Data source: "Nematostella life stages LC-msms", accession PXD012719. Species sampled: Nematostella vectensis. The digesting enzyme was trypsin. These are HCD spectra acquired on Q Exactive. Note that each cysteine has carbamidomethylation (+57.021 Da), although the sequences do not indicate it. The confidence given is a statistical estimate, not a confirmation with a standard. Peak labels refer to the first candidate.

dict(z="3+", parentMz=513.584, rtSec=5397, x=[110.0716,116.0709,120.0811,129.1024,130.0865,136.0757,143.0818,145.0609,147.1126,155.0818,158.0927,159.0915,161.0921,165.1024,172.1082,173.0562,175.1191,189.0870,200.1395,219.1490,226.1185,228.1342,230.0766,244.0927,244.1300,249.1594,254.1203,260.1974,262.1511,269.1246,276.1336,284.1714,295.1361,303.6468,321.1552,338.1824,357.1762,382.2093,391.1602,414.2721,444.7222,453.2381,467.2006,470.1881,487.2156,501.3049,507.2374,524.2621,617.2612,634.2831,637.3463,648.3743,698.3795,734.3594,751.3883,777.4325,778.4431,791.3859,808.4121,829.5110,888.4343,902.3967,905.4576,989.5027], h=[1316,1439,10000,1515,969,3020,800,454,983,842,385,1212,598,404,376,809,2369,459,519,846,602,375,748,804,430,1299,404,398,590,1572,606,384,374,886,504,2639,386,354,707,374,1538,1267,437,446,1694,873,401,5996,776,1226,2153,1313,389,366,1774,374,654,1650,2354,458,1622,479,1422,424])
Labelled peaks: {"175.1191": "y1 +R", "338.1824": "y2 +Y", "524.2621": "y3 +W", "637.3463": "y4 +L", "751.3883": "y5 +N", "808.4121": "y6 +G", "905.4576": "y7 +P", "453.2381": "y7^2", "244.1300": "b2 +DK", "487.2156": "b4 +NE", "634.2831": "b5 +F", "902.3967": "b8 +PGN", "158.0927": "y1-NH3", "321.1552": "y2-NH3", "507.2374": "y3-NH3", "254.1203": "y3-NH3^2", "734.3594": "y5-NH3", "791.3859": "y6-NH3", "888.4343": "y7-NH3", "444.7222": "y7-NH3^2", "226.1185": "b2-H2O", "470.1881": "b4-NH3", "617.2612": "b5-NH3", "155.0818": "int(PG)", "200.1395": "int(NL-CO)", "228.1342": "int(NL)", "244.0927": "int(NE)", "269.1246": "int(PGN)", "382.2093": "int(PGNL)", "391.1602": "int(NEF)", "120.0811": "immonium F", "136.0757": "immonium Y", "159.0915": "immonium W"}
Call: DKNEFPGNLWYR, 95%
Mods: none; Backbone bonds with an ion: 9 of 11; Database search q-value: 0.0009; Peptide ends: one end was not made by the enzyme